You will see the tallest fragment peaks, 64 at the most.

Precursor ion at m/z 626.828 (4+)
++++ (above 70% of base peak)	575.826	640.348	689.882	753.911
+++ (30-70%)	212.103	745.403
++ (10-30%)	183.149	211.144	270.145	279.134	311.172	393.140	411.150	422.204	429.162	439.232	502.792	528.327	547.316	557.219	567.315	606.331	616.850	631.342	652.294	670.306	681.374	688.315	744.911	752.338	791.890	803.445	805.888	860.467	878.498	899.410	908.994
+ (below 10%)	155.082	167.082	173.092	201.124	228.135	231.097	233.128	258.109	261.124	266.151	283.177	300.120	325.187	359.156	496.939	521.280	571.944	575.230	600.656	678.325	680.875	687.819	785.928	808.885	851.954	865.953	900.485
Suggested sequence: ESTEQLPNVQVEGPTPNRPRKQ
Estimated confidence: 0.90
Modifications: none
Formula: C105H174N34O37
Calculated mass: 2503.2779 Da
Share of listed intensity explained: 76%
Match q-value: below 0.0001
Neutral mass: 2503.283 Da
Order taken from the database: E1-Q5, P14-R18, P19-Q22
Ion assignments:
528.327	y4
547.316	y9++
575.826	y10++
640.348	y11++
689.882	y12++
753.911	y13++
803.445	y14++
860.467	y15++
908.994	y16++
606.331	y16+++
575.230	b5
688.315	b6
899.410	b8
878.498	y7-NH3
567.315	y10-NH3++
631.342	y11-H2O++
680.875	y12-H2O++
681.374	y12-NH3++
744.911	y13-H2O++
745.403	y13-NH3++
851.954	y15-NH3++
900.485	y16-NH3++
300.120	b3-H2O
429.162	b4-H2O
557.219	b5-H2O
670.306	b6-H2O
155.082	int. GP
183.149	int. LP-CO
211.144	int. LP
212.103	int. PN
228.135	int. VQ
231.097	int. TE
258.109	int. EQ
311.172	int. PNV
325.187	int. LPN
359.156	int. TEQ
439.232	int. PNVQ

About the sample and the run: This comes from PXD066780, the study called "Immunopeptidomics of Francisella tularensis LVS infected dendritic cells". Protease digestion: not performed. Acquisition was done on Q Exactive.